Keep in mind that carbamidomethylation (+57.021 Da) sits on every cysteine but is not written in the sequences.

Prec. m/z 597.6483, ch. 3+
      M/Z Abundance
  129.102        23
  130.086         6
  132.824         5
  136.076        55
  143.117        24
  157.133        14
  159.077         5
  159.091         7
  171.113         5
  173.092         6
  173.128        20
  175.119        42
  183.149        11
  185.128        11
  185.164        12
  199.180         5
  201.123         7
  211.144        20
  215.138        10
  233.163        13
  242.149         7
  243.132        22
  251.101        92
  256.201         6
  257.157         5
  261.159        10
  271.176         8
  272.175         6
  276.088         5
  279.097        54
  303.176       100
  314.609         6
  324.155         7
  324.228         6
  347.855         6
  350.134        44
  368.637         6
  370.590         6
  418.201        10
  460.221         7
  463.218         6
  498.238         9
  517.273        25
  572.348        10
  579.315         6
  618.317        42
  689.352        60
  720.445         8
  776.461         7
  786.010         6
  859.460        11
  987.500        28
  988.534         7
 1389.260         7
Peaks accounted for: 175.119 = y1 +R, 303.176 = y2 +Q, 418.201 = y3 +D, 517.273 = y4 +V, 618.317 = y5 +T, 689.352 = y6 +A, 859.460 = y8 +GL, 279.097 = b2 +DY, 350.134 = b3 +A, 463.218 = b4 +I, 251.101 = a2, 143.117 = int GL-CO, 157.133 = int AI-CO, 171.113 = int GL, 173.092 = int AT, 173.128 = int TV-CO, 185.128 = int AI, 201.123 = int TV, 215.138 = int IE-CO, 242.149 = int AGL, 243.132 = int IE, 136.076 = imm Y
Peptide call: DYAIELVGAGLATVDQR (99%)
Modifications: none | Calculated mass: 1789.9210 Da | Precursor mass error: +1.1 ppm | Explained intensity: 71% | Backbone bonds with an ion: 10 of 16 | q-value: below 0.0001 | Source protein: TNase-like domain-containing protein (PHATRDRAFT_50440, B7GE46) | Protein's organism: Phaeodactylum tricornutum

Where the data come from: The sample comes from Phaeodactylum tricornutum. Protease for the digest: trypsin. Note that the instrument was Q Exactive Plus.